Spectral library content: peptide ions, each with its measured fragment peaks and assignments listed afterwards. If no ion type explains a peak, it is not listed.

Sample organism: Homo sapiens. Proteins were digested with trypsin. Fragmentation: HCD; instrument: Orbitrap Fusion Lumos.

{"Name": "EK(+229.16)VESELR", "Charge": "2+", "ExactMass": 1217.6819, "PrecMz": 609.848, "msms": [[112.087, 5, "imm R-NH3"], [158.092, 6, "y1-NH3"], [175.119, 74, "y1"], [230.170, 62, "intact tag"], [271.177, 8, "y2-NH3"], [288.203, 100, "y2"], [401.725, 8, "b5++"], [466.245, 6, "b6++"], [487.309, 27, "b2"], [504.279, 31, "y4"], [522.792, 7, "b7++"], [568.364, 7, "b3-H2O"], [586.374, 19, "b3"], [600.847, 24, "prec-H2O++"], [601.338, 39, "prec-NH3++"], [687.424, 7, "a4"], [715.420, 28, "b4"], [732.390, 16, "y6"], [784.443, 11, "b5-H2O"], [802.453, 12, "b5"], [903.501, 14, "a6"], [913.476, 10, "b6-H2O"], [931.494, 62, "b6"]]}
Match probability: 95%

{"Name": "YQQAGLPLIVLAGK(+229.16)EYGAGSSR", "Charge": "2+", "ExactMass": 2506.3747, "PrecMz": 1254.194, "msms": [[136.075, 65, "imm Y"], [175.118, 21, "y1"], [183.149, 16, "internal-LP-CO"], [200.102, 17, "internal-QA"], [211.143, 19, "internal-LP"], [230.169, 24, "intact tag"], [257.124, 42, "internal-QQ"], [275.102, 22, "b2-NH3"], [292.129, 100, "b2"], [324.226, 19, "internal-LPL"], [328.162, 9, "internal-QQA"], [370.208, 15, "internal-QAGL"], [402.174, 9, "b3-H2O"], [403.163, 17, "b3-NH3"], [406.204, 12, "y4"], [420.189, 58, "b3"], [423.295, 11, "internal-PLIV"], [477.246, 9, "y5"], [491.224, 9, "b4"], [516.247, 12, "y6-H2O"], [531.216, 12, "b5-NH3"], [534.266, 28, "y6"], [548.245, 32, "b5"], [633.334, 18, "a6"], [644.305, 14, "b6-NH3"], [661.330, 20, "b6"], [697.326, 34, "y7"], [712.882, 9, "y12++"], [818.966, 9, "y14++"], [826.371, 14, "y8"], [924.033, 86, "y16++"], [980.566, 11, "y17++"], [1044.594, 15, "y19++"], [1100.108, 14, "y20-NH3++"], [1108.630, 11, "y20++"], [1240.644, 49, "y10"], [1245.680, 16, "prec-NH3++"], [1311.680, 46, "y11"], [1424.755, 42, "y12"], [1523.839, 45, "y13"], [1636.912, 15, "y14"], [1637.901, 22, "y14 isotope"], [1847.041, 18, "y16"]]}
Match probability: 99%

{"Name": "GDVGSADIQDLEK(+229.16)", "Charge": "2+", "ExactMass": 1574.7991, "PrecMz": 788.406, "msms": [[145.061, 5, "a2"], [230.170, 91, "intact tag"], [244.128, 11, "a3"], [272.123, 10, "b3"], [274.103, 17, "internal-SAD"], [329.147, 8, "b4"], [331.124, 31, "internal-GSAD"], [376.276, 100, "y1"], [416.179, 7, "b5"], [469.201, 7, "b6-H2O"], [505.318, 68, "y2"], [584.232, 10, "b7-H2O"], [602.238, 6, "b7"], [618.402, 87, "y3"], [733.429, 93, "y4"], [843.478, 18, "y5-H2O"], [844.458, 34, "y5-NH3"], [861.487, 95, "y5"], [974.572, 48, "y6"], [1072.570, 9, "y7-NH3"], [1089.594, 63, "y7"], [1160.632, 27, "y8"], [1247.653, 13, "y9"], [1304.683, 7, "y10"]]}
Match probability: 99%

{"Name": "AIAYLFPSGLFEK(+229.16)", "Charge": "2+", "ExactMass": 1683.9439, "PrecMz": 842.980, "msms": [[120.080, 9, "imm F"], [136.075, 14, "imm Y"], [157.097, 2, "internal-PS-CO"], [157.133, 11, "a2"], [185.091, 4, "internal-PS"], [185.128, 14, "b2"], [207.112, 8, "internal-AY-CO"], [224.104, 2, "internal-PSG-H2O"], [230.170, 23, "intact tag"], [235.107, 9, "internal-AY"], [242.113, 2, "internal-PSG"], [249.160, 4, "internal-YL-CO"], [256.165, 25, "b3"], [277.154, 4, "internal-YL"], [348.192, 15, "internal-IAY"], [358.214, 5, "internal-LFP"], [376.276, 21, "y1"], [391.234, 9, "a4"], [419.229, 16, "b4"], [461.276, 2, "internal-IAYL"], [495.260, 3, "internal-AYLF"], [502.262, 3, "internal-PSGLF"], [503.794, 6, "y7++"], [505.318, 15, "y2"], [521.279, 6, "internal-YLFP"], [577.328, 3, "y8++"], [631.310, 2, "internal-PSGLFE"], [652.387, 19, "y3"], [765.478, 4, "y4"], [822.494, 13, "y5"], [909.523, 13, "y6"], [988.562, 5, "y7-H2O"], [1006.578, 100, "y7"], [1153.644, 27, "y8"], [1266.717, 8, "y9"]]}
Match probability: 99%

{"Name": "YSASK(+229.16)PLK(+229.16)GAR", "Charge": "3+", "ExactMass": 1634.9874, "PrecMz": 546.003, "msms": [[136.075, 100, "imm Y"], [157.109, 5, "y1-H2O"], [158.092, 6, "y1-NH3"], [175.119, 53, "y1"], [223.108, 37, "a2"], [230.170, 100, "intact tag"], [233.092, 22, "b2-H2O"], [251.103, 24, "b2"], [303.179, 10, "y3"], [304.130, 14, "b3-H2O"], [374.715, 6, "b5-H2O++"], [427.282, 16, "y6-NH3++"], [435.791, 49, "y6++"], [438.961, 9, "y8+++"], [462.640, 26, "y9+++"], [491.650, 37, "y10+++"], [498.324, 8, "internal-ASK(+229.16)-H2O"], [516.334, 16, "internal-ASK(+229.16)"], [540.001, 59, "prec-H2O+++"], [568.404, 9, "internal-K(+229.16)PL"], [603.367, 16, "internal-SASK(+229.16)"], [605.906, 8, "y7-NH3++"], [614.418, 12, "y7++"], [643.410, 11, "y4-NH3"], [649.424, 16, "y8-NH3++"], [657.934, 21, "y8++"], [658.422, 23, "b8-H2O++"], [658.909, 12, "b8-NH3++"], [660.434, 5, "y4"], [667.420, 8, "b8++"], [684.944, 18, "y9-NH3++"], [693.455, 41, "y9++"], [695.929, 15, "b9++"], [728.459, 28, "y10-NH3++"], [731.438, 57, "b10++"], [736.972, 53, "y10++"], [738.438, 10, "a5"], [766.429, 25, "b5"], [853.547, 42, "y6-NH3"], [870.574, 62, "y6"], [1315.805, 8, "b8-H2O"]]}
Match probability: 99%